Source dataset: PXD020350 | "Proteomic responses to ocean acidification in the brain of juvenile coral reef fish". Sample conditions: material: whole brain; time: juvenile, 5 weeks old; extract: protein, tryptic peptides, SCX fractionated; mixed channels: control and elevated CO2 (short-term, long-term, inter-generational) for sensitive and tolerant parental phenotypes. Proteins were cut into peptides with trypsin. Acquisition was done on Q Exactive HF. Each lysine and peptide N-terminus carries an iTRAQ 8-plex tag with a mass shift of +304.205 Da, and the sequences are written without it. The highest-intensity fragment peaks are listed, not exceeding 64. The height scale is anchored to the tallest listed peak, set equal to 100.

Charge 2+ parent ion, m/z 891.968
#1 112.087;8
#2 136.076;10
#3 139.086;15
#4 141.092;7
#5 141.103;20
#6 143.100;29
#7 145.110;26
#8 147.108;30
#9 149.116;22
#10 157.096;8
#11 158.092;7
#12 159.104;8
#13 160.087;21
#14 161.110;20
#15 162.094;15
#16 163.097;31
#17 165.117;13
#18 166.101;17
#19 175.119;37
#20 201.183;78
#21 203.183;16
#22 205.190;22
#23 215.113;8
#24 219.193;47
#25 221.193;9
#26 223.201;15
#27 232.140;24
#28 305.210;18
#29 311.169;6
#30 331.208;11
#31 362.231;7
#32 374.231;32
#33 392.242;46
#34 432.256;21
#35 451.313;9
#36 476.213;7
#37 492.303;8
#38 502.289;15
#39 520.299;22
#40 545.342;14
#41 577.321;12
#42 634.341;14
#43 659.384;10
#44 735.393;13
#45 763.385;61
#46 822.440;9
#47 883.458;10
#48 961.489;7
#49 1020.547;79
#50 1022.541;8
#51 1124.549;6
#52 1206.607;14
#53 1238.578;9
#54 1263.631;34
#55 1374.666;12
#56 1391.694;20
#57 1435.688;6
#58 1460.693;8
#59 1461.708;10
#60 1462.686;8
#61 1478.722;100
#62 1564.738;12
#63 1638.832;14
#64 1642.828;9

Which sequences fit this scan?
SQGGEPTYNITVGR [almost certain]

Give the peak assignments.
- 175.119: y1
- 232.140: y2
- 331.208: y3
- 432.256: y4
- 545.342: y5
- 659.384: y6
- 822.440: y7
- 1020.547: y9
- 1206.607: y11
- 1263.631: y12
- 1391.694: y13
- 392.242: b1
- 520.299: b2
- 577.321: b3
- 634.341: b4
- 763.385: b5
- 961.489: b7
- 1124.549: b8
- 1238.578: b9
- 158.092: y1-NH3
- 215.113: y2-NH3
- 1374.666: y13-NH3
- 502.289: b2-H2O
- 1435.688: b11-NH3
- 492.303: a2
- 735.393: a5
- 883.458: parent-NH3 2+
- 157.096: VG internal
- 476.213: PTYN internal
- 112.087: imm(R-NH3)
- 136.076: imm(Y)
- 305.210: cleaved tag

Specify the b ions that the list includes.
b1, b2, b3, b4, b5, b7, b8 and b9.